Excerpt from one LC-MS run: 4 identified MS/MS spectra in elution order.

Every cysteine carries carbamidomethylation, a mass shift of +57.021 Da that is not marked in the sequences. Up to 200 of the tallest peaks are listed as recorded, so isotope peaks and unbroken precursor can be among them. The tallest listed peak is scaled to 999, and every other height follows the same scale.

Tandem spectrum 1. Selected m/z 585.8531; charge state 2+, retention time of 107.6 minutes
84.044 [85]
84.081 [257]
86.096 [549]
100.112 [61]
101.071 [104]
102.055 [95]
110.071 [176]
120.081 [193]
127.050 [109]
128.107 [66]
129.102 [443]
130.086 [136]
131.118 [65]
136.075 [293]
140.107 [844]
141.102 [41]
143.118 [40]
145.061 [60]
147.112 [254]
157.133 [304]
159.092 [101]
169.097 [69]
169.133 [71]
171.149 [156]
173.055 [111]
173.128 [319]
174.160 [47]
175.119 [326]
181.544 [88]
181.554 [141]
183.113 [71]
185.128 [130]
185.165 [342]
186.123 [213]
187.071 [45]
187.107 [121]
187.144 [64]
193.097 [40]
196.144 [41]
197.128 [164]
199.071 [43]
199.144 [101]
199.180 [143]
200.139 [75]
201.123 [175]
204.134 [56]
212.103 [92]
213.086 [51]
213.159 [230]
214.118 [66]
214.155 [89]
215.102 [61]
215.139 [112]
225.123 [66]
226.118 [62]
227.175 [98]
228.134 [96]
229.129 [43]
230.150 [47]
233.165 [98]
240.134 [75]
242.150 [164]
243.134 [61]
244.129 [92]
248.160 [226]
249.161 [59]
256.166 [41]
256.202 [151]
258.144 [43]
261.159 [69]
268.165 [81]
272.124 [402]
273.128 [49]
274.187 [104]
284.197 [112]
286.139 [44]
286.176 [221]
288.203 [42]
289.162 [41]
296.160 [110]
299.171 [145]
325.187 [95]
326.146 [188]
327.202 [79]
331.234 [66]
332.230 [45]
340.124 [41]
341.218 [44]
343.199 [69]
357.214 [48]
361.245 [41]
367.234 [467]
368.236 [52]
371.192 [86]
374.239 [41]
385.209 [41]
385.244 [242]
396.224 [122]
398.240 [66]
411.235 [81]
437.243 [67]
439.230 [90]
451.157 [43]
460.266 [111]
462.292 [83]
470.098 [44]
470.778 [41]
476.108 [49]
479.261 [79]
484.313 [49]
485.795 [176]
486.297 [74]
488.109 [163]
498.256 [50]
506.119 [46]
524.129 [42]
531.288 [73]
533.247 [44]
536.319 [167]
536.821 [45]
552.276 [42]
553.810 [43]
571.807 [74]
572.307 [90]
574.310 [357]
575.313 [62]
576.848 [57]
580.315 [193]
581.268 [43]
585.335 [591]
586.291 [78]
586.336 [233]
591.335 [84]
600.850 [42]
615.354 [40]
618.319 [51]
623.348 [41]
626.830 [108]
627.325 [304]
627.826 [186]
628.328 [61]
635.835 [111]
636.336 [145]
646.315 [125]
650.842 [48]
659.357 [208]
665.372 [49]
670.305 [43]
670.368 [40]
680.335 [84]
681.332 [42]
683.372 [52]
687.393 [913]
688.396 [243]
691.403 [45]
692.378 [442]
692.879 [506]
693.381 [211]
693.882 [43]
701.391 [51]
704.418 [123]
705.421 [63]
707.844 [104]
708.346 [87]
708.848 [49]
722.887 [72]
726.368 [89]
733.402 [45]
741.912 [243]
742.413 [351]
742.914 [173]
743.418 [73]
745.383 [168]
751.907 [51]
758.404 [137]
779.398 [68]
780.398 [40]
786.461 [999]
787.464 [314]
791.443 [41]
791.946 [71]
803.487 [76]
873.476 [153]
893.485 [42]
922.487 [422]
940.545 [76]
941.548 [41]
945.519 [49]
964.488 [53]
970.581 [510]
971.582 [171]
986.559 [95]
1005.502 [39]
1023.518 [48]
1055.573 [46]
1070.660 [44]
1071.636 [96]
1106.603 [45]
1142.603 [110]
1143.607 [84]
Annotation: 175.119 y1, 274.187 y2, 460.266 y3, 574.310 y4, 687.393 y5, 786.461 y6, 970.581 y7, 485.795 y7²⁺, 1071.636 y8, 536.319 y8²⁺, 201.123 b2, 385.244 b3, 484.313 b4, 670.368 y5-NH3, 183.113 b2-H2O, 367.234 b3-H2O, 173.128 a2, 576.848 precursor-H2O²⁺, 327.202 internal VLN, 86.096 imm(L/I), 159.092 imm(W), 368.236 b3-H2O isotope, 486.297 y7²⁺ isotope, 536.821 y8²⁺ isotope, 575.313 y4 isotope, 688.396 y5 isotope, 787.464 y6 isotope, 971.582 y7 isotope
Proposed peptide: VTK(+56.03)VLNWVR
Match confidence: fairly confident, 90%
Theoretical neutral mass: 1169.6921 Da
Precursor error: -0.4 ppm
Matched intensity: 26%
Cleavages seen: 8 of 8
Protein match: Eukaryotic translation initiation factor 3 subunit A (EIF3A, Q14152)

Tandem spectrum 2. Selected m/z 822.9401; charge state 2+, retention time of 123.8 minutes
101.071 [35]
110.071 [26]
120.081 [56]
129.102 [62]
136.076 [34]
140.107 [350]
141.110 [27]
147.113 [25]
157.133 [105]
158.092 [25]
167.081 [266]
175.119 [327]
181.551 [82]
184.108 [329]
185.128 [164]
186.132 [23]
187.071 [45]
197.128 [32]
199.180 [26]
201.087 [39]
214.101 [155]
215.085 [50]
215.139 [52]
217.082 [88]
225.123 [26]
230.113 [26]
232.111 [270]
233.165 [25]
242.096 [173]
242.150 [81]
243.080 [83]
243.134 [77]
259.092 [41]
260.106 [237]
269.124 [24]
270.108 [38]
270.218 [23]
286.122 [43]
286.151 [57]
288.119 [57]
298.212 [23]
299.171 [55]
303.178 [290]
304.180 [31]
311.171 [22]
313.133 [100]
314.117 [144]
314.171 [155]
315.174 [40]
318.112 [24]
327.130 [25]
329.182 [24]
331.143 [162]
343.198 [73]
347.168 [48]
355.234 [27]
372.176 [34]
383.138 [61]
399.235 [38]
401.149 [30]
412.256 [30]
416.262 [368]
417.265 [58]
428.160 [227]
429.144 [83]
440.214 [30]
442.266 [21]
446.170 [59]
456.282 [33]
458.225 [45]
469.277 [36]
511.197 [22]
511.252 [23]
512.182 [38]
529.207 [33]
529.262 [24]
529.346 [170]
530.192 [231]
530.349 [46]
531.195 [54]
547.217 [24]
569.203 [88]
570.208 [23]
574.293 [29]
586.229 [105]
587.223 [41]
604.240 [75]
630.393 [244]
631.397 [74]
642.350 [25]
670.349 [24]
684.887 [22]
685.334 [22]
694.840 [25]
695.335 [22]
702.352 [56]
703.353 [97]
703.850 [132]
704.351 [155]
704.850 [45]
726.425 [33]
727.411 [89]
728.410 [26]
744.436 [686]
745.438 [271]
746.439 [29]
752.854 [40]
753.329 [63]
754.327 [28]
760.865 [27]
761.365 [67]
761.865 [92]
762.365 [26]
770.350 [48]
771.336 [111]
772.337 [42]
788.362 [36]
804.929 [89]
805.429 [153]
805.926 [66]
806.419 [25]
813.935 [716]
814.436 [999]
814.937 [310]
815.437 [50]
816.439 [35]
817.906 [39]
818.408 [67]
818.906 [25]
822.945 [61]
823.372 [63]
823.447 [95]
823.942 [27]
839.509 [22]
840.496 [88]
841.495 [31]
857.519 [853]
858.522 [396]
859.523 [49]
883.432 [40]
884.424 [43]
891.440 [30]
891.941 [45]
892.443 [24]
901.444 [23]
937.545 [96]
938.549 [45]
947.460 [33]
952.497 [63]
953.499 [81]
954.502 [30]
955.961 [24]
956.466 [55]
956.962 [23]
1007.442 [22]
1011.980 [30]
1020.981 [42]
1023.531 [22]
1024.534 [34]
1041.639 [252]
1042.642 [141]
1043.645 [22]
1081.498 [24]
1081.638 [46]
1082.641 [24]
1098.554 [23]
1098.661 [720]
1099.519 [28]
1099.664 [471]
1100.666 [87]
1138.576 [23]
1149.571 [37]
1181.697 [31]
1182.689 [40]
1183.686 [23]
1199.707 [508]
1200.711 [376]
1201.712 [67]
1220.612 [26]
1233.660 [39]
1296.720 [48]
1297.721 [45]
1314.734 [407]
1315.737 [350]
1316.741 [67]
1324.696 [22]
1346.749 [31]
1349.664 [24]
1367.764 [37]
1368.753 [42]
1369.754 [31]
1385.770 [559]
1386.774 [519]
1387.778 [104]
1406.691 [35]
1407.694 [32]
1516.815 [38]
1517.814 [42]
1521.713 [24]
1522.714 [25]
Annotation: 175.119 y1, 303.178 y2, 416.262 y3, 529.346 y4, 630.393 y5, 744.436 y6, 857.519 y7, 1041.639 y8, 1098.661 y9, 1199.707 y10, 1314.734 y11, 1385.770 y12, 1516.815 y13, 260.106 b2, 331.143 b3, 446.170 b4, 547.217 b5, 604.240 b6, 788.362 b7, 901.444 b8, 158.092 y1-NH3, 286.151 y2-NH3, 399.235 y3-NH3, 726.425 y6-H2O, 727.411 y6-NH3, 839.509 y7-H2O, 840.496 y7-NH3, 1081.638 y9-NH3, 1181.697 y10-H2O, 1182.689 y10-NH3, 1296.720 y11-H2O, 1367.764 y12-H2O, 1368.753 y12-NH3, 242.096 b2-H2O, 243.080 b2-NH3, 313.133 b3-H2O, 314.117 b3-NH3, 428.160 b4-H2O, 429.144 b4-NH3, 529.207 b5-H2O, 530.192 b5-NH3, 586.229 b6-H2O, 770.350 b7-H2O, 771.336 b7-NH3, 883.432 b8-H2O, 884.424 b8-NH3, 1324.696 b12-H2O, 101.071 a1, 232.111 a2, 813.935 precursor-H2O²⁺, 822.945 precursor²⁺, 187.071 internal AD, 197.128 internal TL-H2O, 215.139 internal TL, 217.082 internal DT, 242.150 internal GK(+56.03), 270.108 internal ADT-H2O, 270.218 internal K(+56.03)L-CO, 288.119 internal ADT, 298.212 internal K(+56.03)L, 311.171 internal LNT-H2O, 318.112 internal MAD, 329.182 internal LNT, 343.198 internal TGK(+56.03), 355.234 internal GK(+56.03)L, 412.256 internal K(+56.03)LN, 442.266 internal LNTL, 456.282 internal TGK(+56.03)L, 458.225 internal DTGK(+56.03), 469.277 internal GK(+56.03)LN, 304.180 y2 isotope, 417.265 y3 isotope, 530.349 y4 isotope, 531.195 b5-NH3 isotope, 631.397 y5 isotope, 728.410 y6-NH3 isotope, 745.438 y6 isotope, 746.439 y6 2nd isotope, 772.337 b7-NH3 isotope, 814.436 precursor-H2O²⁺ isotope, 814.937 precursor-H2O²⁺ 2nd isotope, 815.437 precursor-H2O²⁺ 3rd isotope, 823.447 precursor²⁺ isotope, 823.942 precursor²⁺ 2nd isotope, 841.495 y7-NH3 isotope, 858.522 y7 isotope, 859.523 y7 2nd isotope, 1042.642 y8 isotope, 1043.645 y8 2nd isotope, 1082.641 y9-NH3 isotope, 1099.664 y9 isotope, 1100.666 y9 2nd isotope, 1183.686 y10-NH3 isotope, 1200.711 y10 isotope, 1201.712 y10 2nd isotope, 1297.721 y11-H2O isotope, 1315.737 y11 isotope, 1316.741 y11 2nd isotope, 1369.754 y12-NH3 isotope, 1386.774 y12 isotope, 1387.778 y12 2nd isotope, 1517.814 y13 isotope
Proposed peptide: QMADTGK(+56.03)LNTLLQR
Match confidence: fairly confident, 90%
Theoretical neutral mass: 1643.8665 Da
Precursor error: -0.5 ppm
Matched intensity: 73%
Cleavages seen: 13 of 13
Protein match: Heterogeneous nuclear ribonucleoprotein U (HNRNPU, Q00839)

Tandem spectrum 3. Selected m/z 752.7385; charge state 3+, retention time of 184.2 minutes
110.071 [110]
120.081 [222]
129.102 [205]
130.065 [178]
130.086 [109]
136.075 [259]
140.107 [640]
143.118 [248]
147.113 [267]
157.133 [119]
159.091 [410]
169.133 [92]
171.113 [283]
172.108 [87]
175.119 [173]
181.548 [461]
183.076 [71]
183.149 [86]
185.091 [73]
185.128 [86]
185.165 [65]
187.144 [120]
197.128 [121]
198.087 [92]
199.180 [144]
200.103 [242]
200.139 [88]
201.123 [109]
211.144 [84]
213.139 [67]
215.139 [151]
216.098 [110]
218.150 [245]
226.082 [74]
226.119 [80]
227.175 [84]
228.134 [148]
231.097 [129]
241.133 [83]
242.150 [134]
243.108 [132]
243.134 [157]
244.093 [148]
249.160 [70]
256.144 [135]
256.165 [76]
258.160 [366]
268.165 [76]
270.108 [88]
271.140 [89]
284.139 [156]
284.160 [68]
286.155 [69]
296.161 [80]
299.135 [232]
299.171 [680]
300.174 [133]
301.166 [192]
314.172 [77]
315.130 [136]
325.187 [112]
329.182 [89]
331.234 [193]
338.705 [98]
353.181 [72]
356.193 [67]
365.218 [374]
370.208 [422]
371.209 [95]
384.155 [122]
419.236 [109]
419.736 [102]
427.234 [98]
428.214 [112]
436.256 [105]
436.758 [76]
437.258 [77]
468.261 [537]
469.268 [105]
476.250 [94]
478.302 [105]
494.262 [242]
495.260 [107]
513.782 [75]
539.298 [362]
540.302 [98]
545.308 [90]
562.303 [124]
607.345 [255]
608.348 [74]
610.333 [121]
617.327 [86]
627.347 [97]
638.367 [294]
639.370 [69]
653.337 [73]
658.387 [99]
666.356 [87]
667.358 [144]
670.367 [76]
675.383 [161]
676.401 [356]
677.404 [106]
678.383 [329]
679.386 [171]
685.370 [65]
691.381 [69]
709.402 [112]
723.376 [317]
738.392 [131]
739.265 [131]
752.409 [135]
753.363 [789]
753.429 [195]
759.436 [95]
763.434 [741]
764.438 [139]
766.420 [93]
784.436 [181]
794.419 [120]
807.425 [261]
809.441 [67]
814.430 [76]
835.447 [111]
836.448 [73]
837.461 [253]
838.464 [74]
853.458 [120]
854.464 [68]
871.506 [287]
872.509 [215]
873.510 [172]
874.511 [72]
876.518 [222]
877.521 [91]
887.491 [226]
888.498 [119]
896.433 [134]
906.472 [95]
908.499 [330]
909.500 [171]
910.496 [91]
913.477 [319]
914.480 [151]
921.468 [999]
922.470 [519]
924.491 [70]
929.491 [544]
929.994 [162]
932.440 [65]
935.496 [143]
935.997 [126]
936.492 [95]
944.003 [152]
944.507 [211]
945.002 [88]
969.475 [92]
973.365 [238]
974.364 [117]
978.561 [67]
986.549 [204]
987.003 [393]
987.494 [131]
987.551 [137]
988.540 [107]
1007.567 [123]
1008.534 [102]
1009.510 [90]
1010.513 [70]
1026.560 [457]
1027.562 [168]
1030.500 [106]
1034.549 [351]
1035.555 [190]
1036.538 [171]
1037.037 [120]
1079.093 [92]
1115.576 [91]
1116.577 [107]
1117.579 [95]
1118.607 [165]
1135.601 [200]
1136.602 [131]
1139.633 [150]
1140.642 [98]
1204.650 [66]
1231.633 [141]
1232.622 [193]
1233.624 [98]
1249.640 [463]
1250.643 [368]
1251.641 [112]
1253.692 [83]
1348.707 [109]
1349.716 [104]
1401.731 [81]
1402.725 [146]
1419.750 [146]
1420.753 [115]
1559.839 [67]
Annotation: 147.113 y1, 218.150 y2, 365.218 y3, 494.262 y4, 607.345 y5, 678.383 y6, 807.425 y7, 921.468 y8, 1034.549 y9, 1135.601 y10, 1249.640 y11, 1348.707 y12, 1419.750 y13, 944.003 y16²⁺, 171.113 b2, 299.171 b3, 370.208 b4, 653.337 b6, 837.461 b7, 419.236 b7²⁺, 908.499 b8, 1007.567 b9, 129.102 y1-H2O, 130.086 y1-NH3, 200.139 y2-H2O, 201.123 y2-NH3, 476.250 y4-H2O, 1231.633 y11-H2O, 1232.622 y11-NH3, 1401.731 y13-H2O, 1402.725 y13-NH3, 935.496 y16-NH3²⁺, 353.181 b4-NH3, 1204.650 b11-H2O, 143.118 a2, 271.140 internal AQA, 296.161 internal EAL-H2O, 314.172 internal EAL, 315.130 internal NEA, 329.182 internal NTL, 428.214 internal LNEA, 468.261 internal PWK(+56.03), 539.298 internal APWK(+56.03), 638.367 internal PWK(+56.03)AV, 752.409 internal PWK(+56.03)AVN, 120.081 imm(F), 159.091 imm(W), 300.174 b3 isotope, 371.209 b4 isotope, 419.736 b7²⁺ isotope, 469.268 internal PWK(+56.03) isotope, 495.260 y4 isotope, 540.302 internal APWK(+56.03) isotope, 608.348 y5 isotope, 639.370 internal PWK(+56.03)AV isotope, 679.386 y6 isotope, 838.464 b7 isotope, 909.500 b8 isotope, 910.496 b8 2nd isotope, 922.470 y8 isotope, 935.997 y16-NH3²⁺ isotope, 936.492 y16-NH3²⁺ 2nd isotope, 944.507 y16²⁺ isotope, 945.002 y16²⁺ 2nd isotope, 1035.555 y9 isotope, 1136.602 y10 isotope, 1233.624 y11-NH3 isotope, 1250.643 y11 isotope, 1251.641 y11 2nd isotope, 1349.716 y12 isotope, 1420.753 y13 isotope
Proposed peptide: VAQAPWK(+56.03)AVNTLNEALEFAK
Match confidence: fairly confident, 90%
Theoretical neutral mass: 2255.1950 Da
Precursor error: -0.6 ppm
Matched intensity: 43%
Cleavages seen: 17 of 19
Protein match: Carbamoyl-phosphate synthase [ammonia], mitochondrial (CPS1, P31327)

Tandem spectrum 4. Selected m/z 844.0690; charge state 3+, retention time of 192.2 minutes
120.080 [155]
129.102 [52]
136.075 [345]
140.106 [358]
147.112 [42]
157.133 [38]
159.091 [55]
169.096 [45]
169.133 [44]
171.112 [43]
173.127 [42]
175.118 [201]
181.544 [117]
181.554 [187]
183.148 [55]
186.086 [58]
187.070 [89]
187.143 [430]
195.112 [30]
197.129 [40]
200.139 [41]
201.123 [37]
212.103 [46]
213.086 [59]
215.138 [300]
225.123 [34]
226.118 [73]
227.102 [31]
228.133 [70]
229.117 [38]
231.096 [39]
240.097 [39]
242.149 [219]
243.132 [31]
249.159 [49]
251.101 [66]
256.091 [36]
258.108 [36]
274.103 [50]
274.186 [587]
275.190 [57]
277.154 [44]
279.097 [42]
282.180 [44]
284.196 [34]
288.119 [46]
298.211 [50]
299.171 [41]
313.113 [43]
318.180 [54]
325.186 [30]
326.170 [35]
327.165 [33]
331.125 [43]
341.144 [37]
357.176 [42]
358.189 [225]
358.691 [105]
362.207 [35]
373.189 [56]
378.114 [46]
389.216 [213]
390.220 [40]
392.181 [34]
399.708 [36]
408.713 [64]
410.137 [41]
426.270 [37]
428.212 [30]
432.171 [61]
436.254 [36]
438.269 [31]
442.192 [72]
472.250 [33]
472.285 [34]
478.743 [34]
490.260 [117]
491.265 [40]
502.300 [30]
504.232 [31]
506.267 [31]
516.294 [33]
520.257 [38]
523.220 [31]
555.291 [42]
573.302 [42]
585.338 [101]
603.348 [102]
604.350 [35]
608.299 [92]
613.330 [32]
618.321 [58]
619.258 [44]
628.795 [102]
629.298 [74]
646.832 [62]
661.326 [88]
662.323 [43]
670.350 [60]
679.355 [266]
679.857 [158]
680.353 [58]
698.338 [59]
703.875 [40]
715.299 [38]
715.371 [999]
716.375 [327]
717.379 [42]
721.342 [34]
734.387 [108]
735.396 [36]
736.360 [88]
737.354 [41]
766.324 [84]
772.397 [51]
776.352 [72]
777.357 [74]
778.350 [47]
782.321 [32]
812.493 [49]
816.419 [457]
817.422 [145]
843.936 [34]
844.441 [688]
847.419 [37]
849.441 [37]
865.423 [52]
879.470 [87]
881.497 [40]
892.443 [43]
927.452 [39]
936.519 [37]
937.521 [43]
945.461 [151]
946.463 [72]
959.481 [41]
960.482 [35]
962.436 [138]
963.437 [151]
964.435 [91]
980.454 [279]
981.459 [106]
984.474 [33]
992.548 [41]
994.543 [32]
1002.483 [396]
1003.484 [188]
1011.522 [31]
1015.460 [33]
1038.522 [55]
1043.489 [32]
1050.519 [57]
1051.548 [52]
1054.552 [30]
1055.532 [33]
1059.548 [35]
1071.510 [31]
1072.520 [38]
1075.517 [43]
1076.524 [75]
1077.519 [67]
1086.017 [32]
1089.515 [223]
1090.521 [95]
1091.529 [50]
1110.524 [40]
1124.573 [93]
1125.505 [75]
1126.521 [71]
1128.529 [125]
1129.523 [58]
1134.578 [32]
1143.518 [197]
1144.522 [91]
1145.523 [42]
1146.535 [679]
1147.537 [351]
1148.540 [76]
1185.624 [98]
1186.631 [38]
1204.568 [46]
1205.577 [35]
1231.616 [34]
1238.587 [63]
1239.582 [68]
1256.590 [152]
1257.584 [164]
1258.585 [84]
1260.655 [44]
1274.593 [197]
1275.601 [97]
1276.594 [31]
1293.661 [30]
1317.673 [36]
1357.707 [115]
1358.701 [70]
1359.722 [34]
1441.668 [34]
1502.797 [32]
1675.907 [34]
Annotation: 175.118 y1, 274.186 y2, 389.216 y3, 195.112 y3²⁺, 490.260 y4, 618.321 y5, 715.371 y6, 358.189 y6²⁺, 816.419 y7, 408.713 y7²⁺, 945.461 y8, 1002.483 y9, 1089.515 y10, 1146.535 y11, 1274.593 y12, 215.138 b2, 362.207 b3, 603.348 b5, 734.387 b6, 865.423 b7, 980.454 b8, 1143.518 b9, 1256.590 b10, 1441.668 b12, 721.342 b12²⁺, 472.250 y4-H2O, 698.338 y6-NH3, 399.708 y7-H2O²⁺, 927.452 y8-H2O, 984.474 y9-H2O, 1128.529 y11-H2O, 197.129 b2-H2O, 585.338 b5-H2O, 847.419 b7-H2O, 962.436 b8-H2O, 963.437 b8-NH3, 1125.505 b9-H2O, 1238.587 b10-H2O, 1239.582 b10-NH3, 187.143 a2, 186.086 internal QG, 187.070 internal GE, 213.086 internal ET-H2O, 226.118 internal PQ, 231.096 internal ET, 242.149 internal GK(+56.03), 249.159 internal YL-CO, 251.101 internal DY-CO, 256.091 internal SGE-H2O, 274.103 internal SGE, 277.154 internal YL, 279.097 internal DY, 288.119 internal GET, 299.171 internal LQG, 318.180 internal LFG, 327.165 internal TPQ, 331.125 internal GSGE, 373.189 internal GK(+56.03)M, 378.114 internal MMD, 392.181 internal DYL, 410.137 internal MDY, 428.212 internal TPQT, 442.192 internal PQTD, 502.300 internal LFGK(+56.03), 504.232 internal GK(+56.03)MM, 520.257 internal FGK(+56.03)M, 523.220 internal MDYL, 120.080 imm(F), 136.075 imm(Y), 275.190 y2 isotope, 358.691 y6²⁺ isotope, 390.220 y3 isotope, 491.265 y4 isotope, 604.350 b5 isotope, 716.375 y6 isotope, 717.379 y6 2nd isotope, 735.396 b6 isotope, 817.422 y7 isotope, 946.463 y8 isotope, 964.435 b8-NH3 isotope, 981.459 b8 isotope, 1003.484 y9 isotope, 1090.521 y10 isotope, 1091.529 y10 2nd isotope, 1129.523 y11-H2O isotope, 1144.522 b9 isotope, 1145.523 b9 2nd isotope, 1147.537 y11 isotope, 1148.540 y11 2nd isotope, 1257.584 b10 isotope, 1258.585 b10 2nd isotope, 1275.601 y12 isotope, 1276.594 y12 2nd isotope
Proposed peptide: TLFGK(+56.03)MMDYLQGSGETPQTDVR
Match confidence: fairly confident, 90%
Theoretical neutral mass: 2529.1880 Da
Precursor error: -1.1 ppm
Matched intensity: 64%
Cleavages seen: 19 of 21
Protein match: Neutral alpha-glucosidase AB (GANAB, Q14697)

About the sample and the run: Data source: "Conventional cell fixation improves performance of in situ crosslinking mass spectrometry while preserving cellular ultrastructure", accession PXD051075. The study's record names Escherichia coli and Homo sapiens. Sample conditions: strain: A549; material: cells; treatment: 4% formaldehyde fixation; dose: 1 mM labeling reagent; time: 30 min labeling; medium: Ham's F-12K with 10% FBS. Protease: trypsin. Run on Orbitrap Eclipse, fragmented with HCD.